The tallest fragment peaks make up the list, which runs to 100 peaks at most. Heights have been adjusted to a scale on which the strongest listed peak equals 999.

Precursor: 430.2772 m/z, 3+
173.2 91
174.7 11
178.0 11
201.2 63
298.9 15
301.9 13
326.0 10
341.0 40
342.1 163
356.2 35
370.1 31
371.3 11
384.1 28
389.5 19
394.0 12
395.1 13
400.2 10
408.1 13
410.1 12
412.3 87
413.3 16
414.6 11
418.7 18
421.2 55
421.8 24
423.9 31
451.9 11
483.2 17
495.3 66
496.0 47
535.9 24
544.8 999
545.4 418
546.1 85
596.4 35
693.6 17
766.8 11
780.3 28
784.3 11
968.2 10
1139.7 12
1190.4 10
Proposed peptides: {"SLVSK(+8)GILVQTK(+8)": 0.99}
Chemical formula: C45[13C]12H105N11[15N]4O17; Calculated mass: 1287.8097 Da; Mass error: +0.1 ppm; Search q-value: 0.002; Source protein: Histone H1.2 (H1-2, P15864); Observed mass: 1287.810 Da; Residues whose order the peaks leave open: S1-L2, V3-I7, L8-K12
Assigned peaks: 173.2 -> a2, 201.2 -> b2, 535.9 -> y10-H2O²⁺, 544.8 -> y10²⁺, 596.4 -> y5

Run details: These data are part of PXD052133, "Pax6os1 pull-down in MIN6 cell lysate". Sample source (organism): Mus musculus. Recorded for this sample: strain: MIN6; material: cell lysate; treatment: RNA pull-down; bait: Pax6os1 (heavy) mixed with Slc16a1 3' UTR control (light). enzyme=trypsin. Fragmentation: CID; instrument: Orbitrap Fusion. The fragment scans are low resolution (about ±0.5 m/z).